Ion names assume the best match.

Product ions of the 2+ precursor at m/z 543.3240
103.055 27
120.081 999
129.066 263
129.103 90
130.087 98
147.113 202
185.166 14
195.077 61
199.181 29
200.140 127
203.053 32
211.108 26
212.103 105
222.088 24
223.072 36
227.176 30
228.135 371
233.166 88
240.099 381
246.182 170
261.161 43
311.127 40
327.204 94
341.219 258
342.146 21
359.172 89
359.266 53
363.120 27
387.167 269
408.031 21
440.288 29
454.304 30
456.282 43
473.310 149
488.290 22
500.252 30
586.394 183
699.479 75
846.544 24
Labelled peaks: 147.113 is y1+; 246.182 is y2+; 359.266 is y3+; 473.310 is y4+; 586.394 is y5+; 699.479 is y6+; 846.544 is y7+; 240.099 is b2+; 387.167 is b3+; 500.252 is b4+; 129.103 is y1-H2O+; 130.087 is y1-NH3+; 456.282 is y4-NH3+; 222.088 is b2-H2O+; 223.072 is b2-NH3+; 212.103 is a2+; 359.172 is a3+; 199.181 is LI-CO internal; 200.140 is IN-CO internal; 227.176 is LI internal; 228.135 is IN internal; 233.166 is FL-CO internal; 261.161 is FL internal; 327.204 is NLV internal; 341.219 is LIN internal; 440.288 is INLV internal; 454.304 is LINL internal; 488.290 is FLIN internal; 120.081 is F immonium
Proposed sequence: (pyro)-QQFLINLVK - 0.99
Molecular formula: C52H84N12O13
Theoretical neutral mass: 1084.6281 Da
Precursor mass error: +4.9 ppm
Bond coverage: 7 of 8
From protein: Alpha-fetoprotein (AFP, P49066)
Location: 550-558
Precursor neutral mass: 1084.633 Da
Residues the ladder does not order: Q1-Q2

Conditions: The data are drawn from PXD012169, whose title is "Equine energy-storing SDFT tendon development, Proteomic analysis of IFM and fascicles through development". Organism: Equus caballus. Conditions of this sample: material: superficial digital flexor tendon interfascicular matrix; time: foetus (6-9 months gestation). enzyme=trypsin. The data come from Q Exactive.